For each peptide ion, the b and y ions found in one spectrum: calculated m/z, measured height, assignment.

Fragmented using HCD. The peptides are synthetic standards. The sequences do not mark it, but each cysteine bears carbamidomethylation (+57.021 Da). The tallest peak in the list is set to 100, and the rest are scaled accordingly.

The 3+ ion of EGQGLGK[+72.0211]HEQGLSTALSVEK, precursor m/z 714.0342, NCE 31
1. 147.113 [31.5] [y_1]
2. 187.071 [10.8] [b_2]
3. 276.155 [36.4] [y_2]
4. 315.130 [19.6] [b_3]
5. 372.151 [13.5] [b_4]
6. 374.216 [1.4] [y_7²⁺]
7. 375.224 [14.0] [y_3]
8. 417.732 [6.3] [y_8²⁺]
9. 440.220 [16.8] [b_8²⁺]
10. 462.256 [42.7] [y_4]
11. 485.235 [6.5] [b_5]
12. 504.741 [2.4] [b_9²⁺]
13. 575.340 [23.0] [y_5]
14. 597.281 [4.6] [b_11²⁺]
15. 646.377 [58.0] [y_6]
16. 699.865 [39.2] [y_13²⁺]
17. 747.425 [26.3] [y_7]
18. 799.923 [18.7] [y_14²⁺]
19. 828.434 [90.0] [y_15²⁺]
20. 834.457 [100.0] [y_8]
21. 879.432 [0.6] [b_8]
22. 884.976 [9.5] [y_16²⁺]
23. 913.486 [75.5] [y_17²⁺]
24. 947.541 [14.1] [y_9]
25. 997.495 [2.7] [b_19²⁺]
26. 1004.562 [50.8] [y_10]
27. 1006.026 [1.1] [y_19²⁺]
28. 1008.474 [1.4] [b_9]
29. 1132.621 [7.0] [y_11]
30. 1193.555 [4.3] [b_11]
31. 1261.663 [7.9] [y_12]
32. 1393.671 [0.5] [b_13]
33. 1398.722 [7.7] [y_13]

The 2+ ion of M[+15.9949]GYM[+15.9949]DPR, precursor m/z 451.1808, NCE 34
1. 175.119 [19.2] [y_1]
2. 205.064 [6.0] [b_2]
3. 272.172 [100.0] [y_2]
4. 368.127 [7.3] [b_3]
5. 534.234 [2.7] [y_4]
6. 630.190 [1.9] [b_5]
7. 697.297 [1.4] [y_5]
8. 754.319 [3.0] [y_6]

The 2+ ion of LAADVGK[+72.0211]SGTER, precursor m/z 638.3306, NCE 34
1. 175.119 [7.9] [y_1]
2. 185.128 [39.9] [b_2]
3. 256.166 [7.1] [b_3]
4. 304.162 [2.3] [y_2]
5. 371.193 [17.0] [b_4]
6. 375.193 [1.2] [y_6²⁺]
7. 403.704 [1.2] [y_7²⁺]
8. 405.209 [2.6] [y_3]
9. 453.238 [3.7] [y_8²⁺]
10. 462.231 [9.8] [y_4]
11. 470.261 [2.1] [b_5]
12. 510.751 [0.5] [y_9²⁺]
13. 527.282 [0.5] [b_6]
14. 546.270 [0.5] [y_10²⁺]
15. 549.263 [31.1] [y_5]
16. 551.275 [0.3] [b_11²⁺]
17. 581.789 [0.3] [y_11²⁺]
18. 727.398 [0.4] [b_7]
19. 749.379 [14.0] [y_6]
20. 806.400 [100.0] [y_7]
21. 905.469 [40.9] [y_8]
22. 1020.496 [32.8] [y_9]
23. 1091.533 [41.7] [y_10]
24. 1162.570 [13.5] [y_11]

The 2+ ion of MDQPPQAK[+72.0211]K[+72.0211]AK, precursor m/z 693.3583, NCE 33
1. 147.113 [13.6] [y_1]
2. 218.150 [10.9] [y_2]
3. 247.075 [15.0] [b_2]
4. 375.133 [18.4] [b_3]
5. 418.266 [14.1] [y_3]
6. 457.769 [27.5] [y_7²⁺]
7. 506.295 [91.4] [y_8²⁺]
8. 570.325 [2.6] [y_9²⁺]
9. 618.382 [8.8] [y_4]
10. 689.419 [15.9] [y_5]
11. 817.478 [7.1] [y_6]
12. 914.531 [55.2] [y_7]
13. 1011.583 [100.0] [y_8]
14. 1254.669 [2.8] [y_10]